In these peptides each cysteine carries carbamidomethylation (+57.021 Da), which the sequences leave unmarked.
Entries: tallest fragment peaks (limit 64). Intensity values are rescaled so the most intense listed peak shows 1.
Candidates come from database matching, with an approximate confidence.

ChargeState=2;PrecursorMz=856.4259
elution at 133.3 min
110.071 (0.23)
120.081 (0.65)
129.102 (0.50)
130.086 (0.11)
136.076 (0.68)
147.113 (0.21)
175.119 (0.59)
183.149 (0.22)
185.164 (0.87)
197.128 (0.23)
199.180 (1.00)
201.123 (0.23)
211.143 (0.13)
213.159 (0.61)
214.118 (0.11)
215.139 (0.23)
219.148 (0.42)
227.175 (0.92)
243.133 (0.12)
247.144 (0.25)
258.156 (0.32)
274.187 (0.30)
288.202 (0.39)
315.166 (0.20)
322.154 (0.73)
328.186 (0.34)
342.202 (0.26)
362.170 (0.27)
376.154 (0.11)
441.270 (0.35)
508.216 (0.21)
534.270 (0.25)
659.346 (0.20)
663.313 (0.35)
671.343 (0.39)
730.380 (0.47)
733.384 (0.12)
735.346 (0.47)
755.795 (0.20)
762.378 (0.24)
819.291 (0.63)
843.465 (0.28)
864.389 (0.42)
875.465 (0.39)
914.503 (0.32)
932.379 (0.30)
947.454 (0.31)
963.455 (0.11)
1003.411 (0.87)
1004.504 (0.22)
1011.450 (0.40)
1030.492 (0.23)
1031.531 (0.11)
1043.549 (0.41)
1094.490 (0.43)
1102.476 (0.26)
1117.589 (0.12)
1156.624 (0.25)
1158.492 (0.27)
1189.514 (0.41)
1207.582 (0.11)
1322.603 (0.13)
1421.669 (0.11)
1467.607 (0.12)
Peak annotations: a2 (199.180); b2 (227.175); y2 (322.154); immonium F (120.081); y1 (175.119); y7 (735.346); y10-CH4SO (1094.490); y8 (864.389); y9 (1011.450); y7-CH4SO (671.343); b4 (441.270); int. IVD (328.186); y2-CH4SO (258.156); y9-CH4SO (947.454); y10 (1158.492); y4 (508.216); y12-CH4SO (1322.603); y11-CH4SO (1207.582); y13-CH4SO (1421.669); int. DLM(+15.99) (376.154)
Call: LIVDLM(+15.99)FEGGIADM(+15.99)R (99%)
Molecular formula: C74H122N18O24S2; Theoretical neutral mass: 1710.8321 Da; Error: +3.0 ppm; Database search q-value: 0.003; Precursor neutral mass: 1710.837 Da; Order not fixed by the main ion series: V3-D4, G9-I11, A12-D13

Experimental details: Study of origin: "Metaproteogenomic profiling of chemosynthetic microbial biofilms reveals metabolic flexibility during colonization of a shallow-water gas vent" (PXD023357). The sample: organism: microbial mat metagenome (Epsilon- and Gammaproteobacteria); material: filamentous microbial biofilm; setting: shallow-water marine gas vent, about 3 m depth; extract: total protein, Laemmli buffer and urea, in-gel trypsin digest; method: label-free nanoLC-MS/MS, C18, Q Exactive HF, data-dependent acquisition. Proteins were digested with trypsin.